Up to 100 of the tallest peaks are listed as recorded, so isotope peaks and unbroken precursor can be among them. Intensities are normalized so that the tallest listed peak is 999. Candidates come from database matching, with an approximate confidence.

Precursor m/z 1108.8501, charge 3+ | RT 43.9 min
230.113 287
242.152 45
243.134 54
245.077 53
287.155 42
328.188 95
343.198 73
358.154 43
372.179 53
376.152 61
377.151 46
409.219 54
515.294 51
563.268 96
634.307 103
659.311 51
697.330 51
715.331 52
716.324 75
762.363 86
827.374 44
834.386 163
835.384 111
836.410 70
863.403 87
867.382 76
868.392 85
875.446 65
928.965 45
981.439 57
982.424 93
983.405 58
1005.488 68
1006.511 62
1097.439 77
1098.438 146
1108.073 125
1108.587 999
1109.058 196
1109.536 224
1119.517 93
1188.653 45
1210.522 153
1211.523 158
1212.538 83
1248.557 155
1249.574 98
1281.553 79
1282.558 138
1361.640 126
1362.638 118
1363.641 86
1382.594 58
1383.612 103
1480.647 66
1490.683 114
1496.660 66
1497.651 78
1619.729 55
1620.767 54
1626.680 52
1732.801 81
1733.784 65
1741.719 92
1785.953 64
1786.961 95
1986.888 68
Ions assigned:
y5 563.268
y6 634.307
y7 762.363
y8 875.446
y10 1119.517
y11 1248.557
y12 1361.640
y13 1490.683
y14 1619.729
y15 1732.801
int. TQL 343.198
int. LEE 372.179
int. TQM(ox) 377.151
y12 13C 1362.638
y12 13C2 1363.641
Best match: RALETQM(ox)EEMKTQLEELEDELQATEDAK
Assignment confidence: uncertain, 50%
Competing matches: RALETQMEEM(ox)KTQLEELEDELQATEDAK [uncertain, 40%]
From protein: Myosin-11 (MYH11, P35749)
Neutral mass: 3323.528 Da

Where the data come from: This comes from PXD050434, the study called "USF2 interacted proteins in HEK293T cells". Origin (species): Homo sapiens. GFP-USF2 overexpressed in HEK293T; GFP-Trap magnetic bead pull-down; eluates purified and analysed by LC-MS/MS on an Orbitrap Exploris 240. Conditions of this sample: strain: HEK293T; material: cells; genotype: overexpression of GFP-USF2; treatment: GFP-Trap pull-down (bait GFP-USF2); extract: GFP-Trap eluate. Digestion enzyme: trypsin. Run on Orbitrap Exploris 240, fragmented with HCD.